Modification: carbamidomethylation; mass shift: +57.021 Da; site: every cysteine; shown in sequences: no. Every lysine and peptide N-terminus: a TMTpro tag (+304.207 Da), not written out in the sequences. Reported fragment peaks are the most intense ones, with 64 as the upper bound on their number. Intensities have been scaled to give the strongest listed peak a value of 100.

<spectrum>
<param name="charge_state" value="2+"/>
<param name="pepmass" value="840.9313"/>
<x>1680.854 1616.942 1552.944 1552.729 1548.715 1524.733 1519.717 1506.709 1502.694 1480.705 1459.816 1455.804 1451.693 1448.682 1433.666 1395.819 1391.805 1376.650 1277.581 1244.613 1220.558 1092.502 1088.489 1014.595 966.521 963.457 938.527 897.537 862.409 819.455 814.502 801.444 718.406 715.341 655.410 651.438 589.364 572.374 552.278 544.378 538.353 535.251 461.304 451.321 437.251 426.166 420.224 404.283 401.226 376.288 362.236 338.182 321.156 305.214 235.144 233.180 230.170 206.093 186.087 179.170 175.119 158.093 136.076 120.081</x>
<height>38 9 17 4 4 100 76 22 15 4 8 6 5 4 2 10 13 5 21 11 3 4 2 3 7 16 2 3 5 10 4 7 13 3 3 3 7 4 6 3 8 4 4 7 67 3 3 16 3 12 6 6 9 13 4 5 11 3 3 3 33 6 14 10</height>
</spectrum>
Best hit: VGQETFYDVYR
Assignment confidence: almost certain
Precursor error: +0.0 ppm
Intensity explained: 49%
Source protein: Ubiquinol-cytochrome c reductase complex assembly factor 5 (UQCC5, Q8WVI0)
Protein's organism: Homo sapiens
Precursor neutral mass: 1679.848 Da
Order not shown by the fragments: none
Matched peaks: [(120.081, "imm(F)"), (136.076, "imm(Y)"), (158.093, "y1-NH3"), (175.119, "y1"), (186.087, "int. GQ"), (305.214, "whole tag"), (321.156, "y2-NH3"), (338.182, "y2"), (376.288, "a1"), (404.283, "b1"), (420.224, "y3-NH3"), (426.166, "int. FYD"), (437.251, "y3"), (461.304, "b2"), (535.251, "y4-NH3"), (552.278, "y4"), (589.364, "b3"), (715.341, "y5"), (718.406, "b4"), (801.444, "b5-H2O"), (819.455, "b5"), (862.409, "y6"), (938.527, "a6"), (963.457, "y7"), (966.521, "b6"), (1092.502, "y8"), (1220.558, "y9"), (1244.613, "b8"), (1277.581, "y10"), (1680.854, "p")]

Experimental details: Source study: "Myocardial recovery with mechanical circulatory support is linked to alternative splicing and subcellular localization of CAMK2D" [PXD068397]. The sample comes from Homo sapiens. Proteins were cut into peptides with trypsin. The mass spectrometer was Q Exactive HF-X. Charge deconvolution was applied to those fragments whose charge was readable.